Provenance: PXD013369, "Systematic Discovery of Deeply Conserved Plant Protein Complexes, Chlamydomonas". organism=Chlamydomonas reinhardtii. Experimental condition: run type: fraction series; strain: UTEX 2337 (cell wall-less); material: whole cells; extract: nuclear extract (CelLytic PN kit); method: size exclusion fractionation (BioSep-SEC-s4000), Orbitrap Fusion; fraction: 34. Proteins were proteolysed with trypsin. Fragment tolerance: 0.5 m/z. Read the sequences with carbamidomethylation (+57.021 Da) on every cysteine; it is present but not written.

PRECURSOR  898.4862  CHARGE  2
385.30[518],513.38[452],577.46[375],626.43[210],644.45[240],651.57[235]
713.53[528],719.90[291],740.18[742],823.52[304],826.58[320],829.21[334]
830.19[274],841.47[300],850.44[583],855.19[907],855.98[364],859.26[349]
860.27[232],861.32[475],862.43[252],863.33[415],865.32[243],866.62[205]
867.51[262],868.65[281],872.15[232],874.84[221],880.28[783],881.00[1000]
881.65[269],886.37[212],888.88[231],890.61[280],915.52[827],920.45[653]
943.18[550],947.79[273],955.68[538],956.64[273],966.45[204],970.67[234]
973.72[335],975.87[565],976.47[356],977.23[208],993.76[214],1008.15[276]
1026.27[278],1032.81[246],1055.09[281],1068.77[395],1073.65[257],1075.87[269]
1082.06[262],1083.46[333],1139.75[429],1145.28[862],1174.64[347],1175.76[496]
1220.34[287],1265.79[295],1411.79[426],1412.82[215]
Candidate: SETPEIAIELSLQPLR
Probability correct: 0.99
Chemical formula: C79H134N20O27; Calculated monoisotopic mass: 1794.9727 Da; Error: -8.3 ppm; Intensity explained: 29%; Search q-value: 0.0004; Protein match: Uroporphyrinogen decarboxylase (CHLRE_02g073700v5, A8I9S9); Taxon: Chlamydomonas reinhardtii; Stretches of unproven order: E2-T3, P4-I6, P14-R16
Marked peaks:
855.19: y(15)++
740.18: y(13)++
955.68: y(8)+
713.53: y(6)+
385.30: y(3)+
513.38: y(4)+
1139.75: y(10)+
1411.79: b(13)+
1068.77: y(9)+
826.58: y(7)+
823.52: b(8)-H2O+
841.47: b(8)+
1265.79: b(12)-H2O+
956.64: y(8)+ isotope
970.67: b(9)+
1412.82: b(13)+ isotope
626.43: y(5)+